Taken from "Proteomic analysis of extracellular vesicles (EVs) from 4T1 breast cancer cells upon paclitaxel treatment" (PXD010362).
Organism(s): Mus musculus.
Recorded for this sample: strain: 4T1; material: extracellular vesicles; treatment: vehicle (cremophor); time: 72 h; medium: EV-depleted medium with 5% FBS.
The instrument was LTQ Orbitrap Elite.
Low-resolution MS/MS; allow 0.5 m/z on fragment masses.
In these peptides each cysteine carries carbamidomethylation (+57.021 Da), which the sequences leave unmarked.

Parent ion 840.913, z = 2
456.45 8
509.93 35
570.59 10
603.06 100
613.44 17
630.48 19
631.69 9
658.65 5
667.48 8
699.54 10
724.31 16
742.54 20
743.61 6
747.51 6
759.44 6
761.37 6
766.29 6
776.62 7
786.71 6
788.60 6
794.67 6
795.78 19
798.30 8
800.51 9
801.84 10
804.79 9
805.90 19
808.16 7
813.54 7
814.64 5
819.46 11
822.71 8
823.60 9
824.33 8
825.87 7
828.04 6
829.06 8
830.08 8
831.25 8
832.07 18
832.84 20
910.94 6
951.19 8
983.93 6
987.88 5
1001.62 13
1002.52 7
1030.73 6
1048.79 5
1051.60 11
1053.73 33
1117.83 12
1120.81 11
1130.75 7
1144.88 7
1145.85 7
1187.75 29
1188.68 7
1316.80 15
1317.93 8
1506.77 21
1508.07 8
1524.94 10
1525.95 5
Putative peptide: AYLEGECVEWLRR
P(correct): 99%
PTMs: only the fixed ones; Chemical formula: C74H113N21O22S; Explained intensity: 41%; Bonds covered: 8 of 12; Measured neutral mass: 1679.811 Da; Order not shown by the fragments: A1-Y2, G5-E6, W10-R12
Assigned peaks: 509.93: y7 2+; 603.06: y9 2+; 613.44: y4-NH3; 630.48: y4; 667.48: y10 2+; 724.31: y11 2+; 742.54: y5-NH3; 743.61: y5-NH3 isotope; 759.44: y5; 823.60: b7; 832.07: precursor-H2O 2+; 1001.62: y7-NH3; 1002.52: y7-NH3 isotope; 1051.60: b9; 1130.75: y8-NH3; 1506.77: b12